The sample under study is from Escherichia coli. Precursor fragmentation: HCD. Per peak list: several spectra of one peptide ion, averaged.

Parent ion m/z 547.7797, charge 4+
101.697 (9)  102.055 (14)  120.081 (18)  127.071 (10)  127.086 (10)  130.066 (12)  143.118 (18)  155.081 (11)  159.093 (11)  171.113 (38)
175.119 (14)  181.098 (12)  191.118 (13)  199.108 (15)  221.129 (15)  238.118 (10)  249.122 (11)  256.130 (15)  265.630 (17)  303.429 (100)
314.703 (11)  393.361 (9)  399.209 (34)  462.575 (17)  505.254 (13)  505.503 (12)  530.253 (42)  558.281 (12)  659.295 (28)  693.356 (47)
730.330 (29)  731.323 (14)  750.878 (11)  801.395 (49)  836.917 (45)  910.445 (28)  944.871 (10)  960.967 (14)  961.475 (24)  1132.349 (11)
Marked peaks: 801.395 y13++, 693.356 y11++, 836.917 y14++, 530.253 y4+, 171.113 b2+, 399.209 y3+, 730.330 y6+, 910.445 y15++, 659.295 y5+, 961.475 y16++ iso1, 120.081 Imm-F, 143.118 a2+, 265.630 y4++, 462.575 y11+++, 256.130 int(GPT), 199.108 int(PT), 221.129 int(TF-CO), 960.967 y16++, 102.055 Imm-E, 175.119 y1+, 731.323 y6+ iso1, 505.254 y17++++, 505.503 y17++++ iso1, 181.098 int(PT-H2O), 558.281 y14+++, 155.081 int(GP), 159.093 Imm-W, 750.878 y12++, 249.122 int(TF), 238.118 int(GPT-H2O), 127.086 int(GP-CO)
Match: LGPTFATDVRTWLAEMSHR (very high, 99%)
Chemical formula: C97H150N28O28S; Calculated mass: 2187.0895 Da; Explained intensity: 78%; Bond coverage: 12 of 18; Stretches of unproven order: L1-G2, V9-L13, S17-H18